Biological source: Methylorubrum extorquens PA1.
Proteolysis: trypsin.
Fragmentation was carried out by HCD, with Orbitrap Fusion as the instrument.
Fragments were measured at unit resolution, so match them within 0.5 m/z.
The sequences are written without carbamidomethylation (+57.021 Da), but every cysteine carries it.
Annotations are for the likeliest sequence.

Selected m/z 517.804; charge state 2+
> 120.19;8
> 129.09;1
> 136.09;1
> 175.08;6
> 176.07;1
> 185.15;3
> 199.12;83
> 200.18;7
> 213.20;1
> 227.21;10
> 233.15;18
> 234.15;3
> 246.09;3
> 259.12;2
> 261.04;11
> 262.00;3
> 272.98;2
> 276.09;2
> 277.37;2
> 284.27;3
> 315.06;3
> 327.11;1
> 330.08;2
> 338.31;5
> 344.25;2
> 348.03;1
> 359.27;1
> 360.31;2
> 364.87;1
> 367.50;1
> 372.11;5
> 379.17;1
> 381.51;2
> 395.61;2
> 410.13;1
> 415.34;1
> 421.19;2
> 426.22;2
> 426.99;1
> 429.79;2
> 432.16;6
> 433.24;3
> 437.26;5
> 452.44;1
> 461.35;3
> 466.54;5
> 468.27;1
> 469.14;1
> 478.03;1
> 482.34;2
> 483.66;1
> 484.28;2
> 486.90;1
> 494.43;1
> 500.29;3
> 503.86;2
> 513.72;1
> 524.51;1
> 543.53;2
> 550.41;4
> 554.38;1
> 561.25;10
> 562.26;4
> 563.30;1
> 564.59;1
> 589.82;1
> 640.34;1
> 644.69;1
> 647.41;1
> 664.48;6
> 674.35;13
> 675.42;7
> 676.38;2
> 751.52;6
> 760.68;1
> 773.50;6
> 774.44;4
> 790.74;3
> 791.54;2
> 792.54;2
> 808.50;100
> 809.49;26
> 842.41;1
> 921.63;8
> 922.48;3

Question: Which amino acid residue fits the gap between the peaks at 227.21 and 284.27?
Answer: Subtraction gives 57.06, which matches the residue mass of glycine (G) (57.02).

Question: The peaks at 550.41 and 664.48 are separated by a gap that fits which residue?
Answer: Gap of 114.07 observed, consistent with residue mass 114.04 for asparagine (N).

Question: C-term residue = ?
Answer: Arginine, symbol R.

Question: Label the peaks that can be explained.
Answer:
m/z 175.08: y1
m/z 338.31: y2
m/z 437.26: y3
m/z 550.41: y4
m/z 664.48: y5
m/z 751.52: y6
m/z 808.50: y7
m/z 921.63: y8
m/z 461.35: y8^2+
m/z 227.21: b2
m/z 284.27: b3
m/z 199.12: a2
m/z 809.49: y7 13C
m/z 922.48: y8 13C

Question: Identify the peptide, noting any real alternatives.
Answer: {"LIGSNLVYR": "secure"}

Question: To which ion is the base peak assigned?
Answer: m/z 808.50 represents y7, namely the last 7 residues (GSNLVYR), charge 1+.

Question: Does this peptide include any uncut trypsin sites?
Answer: It has none.